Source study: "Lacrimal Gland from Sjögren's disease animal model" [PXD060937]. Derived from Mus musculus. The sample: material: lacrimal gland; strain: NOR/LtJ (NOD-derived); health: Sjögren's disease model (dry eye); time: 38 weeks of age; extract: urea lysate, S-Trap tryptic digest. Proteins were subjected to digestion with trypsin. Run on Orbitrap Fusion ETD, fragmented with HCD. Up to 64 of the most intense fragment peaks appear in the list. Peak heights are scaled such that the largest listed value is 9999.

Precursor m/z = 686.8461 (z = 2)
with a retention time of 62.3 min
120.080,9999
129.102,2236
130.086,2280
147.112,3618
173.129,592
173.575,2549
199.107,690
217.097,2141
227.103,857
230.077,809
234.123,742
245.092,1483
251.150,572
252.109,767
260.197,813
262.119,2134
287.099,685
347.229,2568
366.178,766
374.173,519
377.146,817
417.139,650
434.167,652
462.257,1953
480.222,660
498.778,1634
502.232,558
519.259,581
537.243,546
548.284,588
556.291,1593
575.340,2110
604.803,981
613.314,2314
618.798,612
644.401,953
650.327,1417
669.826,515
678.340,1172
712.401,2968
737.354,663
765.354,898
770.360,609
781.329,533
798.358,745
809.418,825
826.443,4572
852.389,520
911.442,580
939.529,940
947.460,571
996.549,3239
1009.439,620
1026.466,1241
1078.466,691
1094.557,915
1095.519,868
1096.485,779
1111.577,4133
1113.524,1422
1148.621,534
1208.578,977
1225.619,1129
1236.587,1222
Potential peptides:
1) FNDGLNHLDSLK: confident, 99%
Mods: none | Calculated monoisotopic mass: 1371.6783 Da | Precursor mass error: -0.5 ppm | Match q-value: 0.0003 | Peptide ends: one end was not made by the enzyme | Residues whose order the peaks leave open: none
Assigned peaks:
y1: 147.112
y2: 260.197
y3: 347.229
y4: 462.257
y5: 575.340
y6: 712.401
y7: 826.443
y8: 939.529
y9: 996.549
y9++: 498.778
y10: 1111.577
y10++: 556.291
y11: 1225.619
y11++: 613.314
b2: 262.119
b3: 377.146
b4: 434.167
b7: 798.358
b8: 911.442
b9: 1026.466
y1-H2O: 129.102
y1-NH3: 130.086
y7-NH3: 809.418
y10-NH3: 1094.557
y11-NH3++: 604.803
b2-NH3: 245.092
b4-NH3: 417.139
b7-NH3: 781.329
b9-NH3: 1009.439
b11-H2O: 1208.578
a2: 234.123
a7: 770.360
p-NH3++: 678.340
int. ND: 230.077
int. HL: 251.150
int. NH: 252.109
int. NDG: 287.099
int. HLD: 366.178
int. NHLD: 480.222
imm(F): 120.080